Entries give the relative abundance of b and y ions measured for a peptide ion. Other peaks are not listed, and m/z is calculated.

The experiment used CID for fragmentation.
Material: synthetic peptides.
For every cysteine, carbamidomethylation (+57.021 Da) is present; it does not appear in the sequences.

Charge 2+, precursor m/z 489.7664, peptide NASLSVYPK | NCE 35
MZ 147.113 INT 1 = y1
MZ 186.087 INT 27 = b2
MZ 244.166 INT 11 = y2
MZ 273.119 INT 6 = b3
MZ 353.710 INT 1 = y6²⁺
MZ 386.203 INT 6 = b4
MZ 397.226 INT 1 = y7²⁺
MZ 407.229 INT 15 = y3
MZ 432.745 INT 3 = y8²⁺
MZ 473.235 INT 2 = b5
MZ 506.297 INT 5 = y4
MZ 572.304 INT 4 = b6
MZ 593.329 INT 28 = y5
MZ 706.413 INT 29 = y6
MZ 735.367 INT 7 = b7
MZ 793.445 INT 100 = y7
MZ 832.420 INT 1 = b8
MZ 864.483 INT 3 = y8

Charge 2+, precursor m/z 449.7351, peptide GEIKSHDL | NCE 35
MZ 132.102 INT 1 = y1
MZ 187.071 INT 10 = b2
MZ 236.114 INT 1 = y4²⁺
MZ 247.129 INT 11 = y2
MZ 258.145 INT 1 = b5²⁺
MZ 300.155 INT 7 = b3
MZ 300.161 INT 7 = y5²⁺
MZ 326.674 INT 5 = b6²⁺
MZ 356.703 INT 74 = y6²⁺
MZ 384.188 INT 100 = y3
MZ 421.224 INT 1 = y7²⁺
MZ 428.250 INT 1 = b4
MZ 471.220 INT 12 = y4
MZ 515.282 INT 1 = b5
MZ 599.315 INT 23 = y5
MZ 652.341 INT 16 = b6
MZ 712.399 INT 16 = y6
MZ 767.368 INT 4 = b7

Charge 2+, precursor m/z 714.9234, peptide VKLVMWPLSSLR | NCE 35
MZ 228.171 INT 10 = b2
MZ 288.203 INT 2 = y2
MZ 341.255 INT 18 = b3
MZ 375.235 INT 3 = y3
MZ 379.225 INT 1 = b6²⁺
MZ 440.323 INT 16 = b4
MZ 462.267 INT 5 = y4
MZ 484.294 INT 2 = b8²⁺
MZ 495.265 INT 3 = y8²⁺
MZ 544.800 INT 2 = y9²⁺
MZ 571.326 INT 29 = b10²⁺
MZ 571.364 INT 29 = b5
MZ 575.351 INT 3 = y5
MZ 601.342 INT 8 = y10²⁺
MZ 665.389 INT 20 = y11²⁺
MZ 672.404 INT 100 = y6
MZ 757.443 INT 44 = b6
MZ 854.496 INT 2 = b7
MZ 858.483 INT 95 = y7
MZ 967.580 INT 4 = b8
MZ 989.524 INT 97 = y8
MZ 1054.612 INT 3 = b9
MZ 1088.592 INT 55 = y9
MZ 1141.644 INT 1 = b10
MZ 1201.676 INT 60 = y10
MZ 1254.728 INT 5 = b11

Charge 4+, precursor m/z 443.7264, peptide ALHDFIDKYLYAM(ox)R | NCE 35
MZ 161.581 INT 1 = y2²⁺
MZ 161.597 INT 1 = b3²⁺
MZ 175.119 INT 1 = y1
MZ 185.128 INT 1 = b2
MZ 197.099 INT 6 = y3²⁺
MZ 219.111 INT 3 = b4²⁺
MZ 278.631 INT 19 = y4²⁺
MZ 292.645 INT 2 = b5²⁺
MZ 314.168 INT 1 = b8³⁺
MZ 322.154 INT 24 = y2
MZ 322.187 INT 24 = b3
MZ 335.173 INT 59 = y5²⁺
MZ 349.187 INT 9 = b6²⁺
MZ 359.180 INT 1 = y8³⁺
MZ 368.522 INT 1 = b9³⁺
MZ 393.191 INT 71 = y3
MZ 396.874 INT 33 = y9³⁺
MZ 406.217 INT 1 = b10³⁺
MZ 406.701 INT 5 = b7²⁺
MZ 416.705 INT 2 = y6²⁺
MZ 437.214 INT 5 = b4
MZ 445.897 INT 1 = y10³⁺
MZ 460.571 INT 5 = b11³⁺
MZ 470.748 INT 2 = b8²⁺
MZ 480.752 INT 3 = y7²⁺
MZ 484.239 INT 5 = y11³⁺
MZ 484.250 INT 5 = b12³⁺
MZ 529.926 INT 19 = y12³⁺
MZ 533.262 INT 1 = b13³⁺
MZ 538.266 INT 49 = y8²⁺
MZ 552.280 INT 11 = b9²⁺
MZ 556.255 INT 15 = y4
MZ 584.283 INT 9 = b5
MZ 594.808 INT 15 = y9²⁺
MZ 608.822 INT 100 = b10²⁺
MZ 668.342 INT 8 = y10²⁺
MZ 669.339 INT 3 = y5
MZ 690.353 INT 30 = b11²⁺
MZ 697.367 INT 4 = b6
MZ 725.855 INT 3 = y11²⁺
MZ 725.872 INT 3 = b12²⁺
MZ 794.385 INT 1 = y12²⁺
MZ 799.390 INT 1 = b13²⁺
MZ 812.394 INT 2 = b7
MZ 832.402 INT 2 = y6
MZ 850.927 INT 1 = y13²⁺
MZ 940.489 INT 2 = b8
MZ 960.497 INT 1 = y7
MZ 1103.552 INT 2 = b9
MZ 1216.636 INT 1 = b10

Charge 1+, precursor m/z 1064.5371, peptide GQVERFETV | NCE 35
MZ 348.177 INT 1 = y3
MZ 414.198 INT 3 = b4
MZ 495.245 INT 1 = y4
MZ 570.299 INT 32 = b5
MZ 651.346 INT 57 = y5
MZ 717.368 INT 13 = b6
MZ 780.389 INT 6 = y6
MZ 846.410 INT 100 = b7
MZ 879.457 INT 5 = y7
MZ 947.458 INT 21 = b8
MZ 1007.516 INT 1 = y8

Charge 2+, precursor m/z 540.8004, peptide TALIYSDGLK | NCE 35
MZ 173.092 INT 14 = b2
MZ 260.142 INT 1 = y5²⁺
MZ 260.197 INT 1 = y2
MZ 286.176 INT 39 = b3
MZ 317.218 INT 3 = y3
MZ 341.674 INT 1 = y6²⁺
MZ 399.260 INT 33 = b4
MZ 432.245 INT 5 = y4
MZ 454.758 INT 30 = y8²⁺
MZ 490.277 INT 1 = y9²⁺
MZ 519.277 INT 16 = y5
MZ 562.324 INT 6 = b5
MZ 649.356 INT 2 = b6
MZ 682.341 INT 100 = y6
MZ 764.383 INT 1 = b7
MZ 795.425 INT 53 = y7
MZ 821.404 INT 1 = b8
MZ 908.509 INT 51 = y8
MZ 934.488 INT 3 = b9
MZ 979.546 INT 1 = y9